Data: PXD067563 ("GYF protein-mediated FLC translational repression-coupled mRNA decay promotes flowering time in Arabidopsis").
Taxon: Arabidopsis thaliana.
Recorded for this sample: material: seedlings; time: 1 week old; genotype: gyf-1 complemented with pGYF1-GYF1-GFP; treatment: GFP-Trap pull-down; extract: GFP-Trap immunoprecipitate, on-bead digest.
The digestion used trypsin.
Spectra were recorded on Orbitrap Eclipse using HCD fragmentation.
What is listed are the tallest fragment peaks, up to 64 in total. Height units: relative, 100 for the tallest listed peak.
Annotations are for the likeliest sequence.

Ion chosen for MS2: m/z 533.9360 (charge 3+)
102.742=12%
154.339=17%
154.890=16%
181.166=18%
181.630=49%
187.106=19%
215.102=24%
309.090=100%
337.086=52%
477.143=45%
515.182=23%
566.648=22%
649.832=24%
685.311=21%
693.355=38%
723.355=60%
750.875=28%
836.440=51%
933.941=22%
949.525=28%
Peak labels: 723.355 = y6 | 836.440 = y7 | 949.525 = y8 | 649.832 = y11^2 | 693.355 = y12^2 | 215.102 = b2 | 187.106 = a2
Hits: {"VDSPDHLIGWFSAR": "highly likely, 90%"}
Modified residues: none
Elemental formula: C73H106N20O21
Calculated monoisotopic mass: 1598.7841 Da
Intensity explained: 36%